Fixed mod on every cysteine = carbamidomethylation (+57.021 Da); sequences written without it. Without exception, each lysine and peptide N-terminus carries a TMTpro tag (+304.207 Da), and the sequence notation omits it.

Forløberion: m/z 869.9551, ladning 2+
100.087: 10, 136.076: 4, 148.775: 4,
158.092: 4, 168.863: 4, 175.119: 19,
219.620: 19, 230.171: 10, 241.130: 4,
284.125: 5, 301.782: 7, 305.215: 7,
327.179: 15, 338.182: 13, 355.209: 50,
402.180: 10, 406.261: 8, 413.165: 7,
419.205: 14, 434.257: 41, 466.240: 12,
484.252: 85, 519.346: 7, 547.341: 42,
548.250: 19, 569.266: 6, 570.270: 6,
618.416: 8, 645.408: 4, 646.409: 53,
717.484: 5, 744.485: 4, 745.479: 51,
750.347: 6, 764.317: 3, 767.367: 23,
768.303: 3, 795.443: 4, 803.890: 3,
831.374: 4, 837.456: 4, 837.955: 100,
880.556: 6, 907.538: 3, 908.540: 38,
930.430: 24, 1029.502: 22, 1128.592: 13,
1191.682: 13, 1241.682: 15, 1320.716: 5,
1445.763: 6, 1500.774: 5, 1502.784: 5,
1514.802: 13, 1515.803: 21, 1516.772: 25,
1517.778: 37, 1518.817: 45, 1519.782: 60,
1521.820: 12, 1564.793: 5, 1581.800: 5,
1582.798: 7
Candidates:
- ELVVYPADEPM[Oxidation]R	99%
Mods: oxidation on M11
Chemical formula: C71[13C]7H124N16[15N]2O24S
Calculated monoisotopic mass: 1737.8932 Da
Share of listed intensity explained: 60%
Precursor neutral mass: 1737.896 Da
Order not shown by the fragments: P6-D8, P10-M11
Fragment annotation: 175.119 y1; 419.205 y3; 548.250 y4; 831.374 y7; 434.257 b1; 547.341 b2; 646.409 b3; 745.479 b4; 908.540 b5; 1320.716 b9; 1564.793 b11; 158.092 y1-NH3; 355.209 y3-CH4SO; 402.180 y3-NH3; 484.252 y4-CH4SO; 767.367 y7-CH4SO; 930.430 y8-CH4SO; 1029.502 y9-CH4SO; 406.261 a1; 519.346 a2; 618.416 a3; 717.484 a4; 837.955 precursor-CH4SO++; 284.125 internal PAD; 413.165 internal PADE; 136.076 imm. Y; 305.215 tag ion

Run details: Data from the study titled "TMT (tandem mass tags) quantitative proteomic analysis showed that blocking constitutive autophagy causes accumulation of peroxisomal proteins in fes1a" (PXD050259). Sample from Arabidopsis thaliana. Sample conditions: material: seedlings; medium: MS solid medium. Protein digestion was performed with trypsin. These are HCD spectra acquired on Q Exactive HF.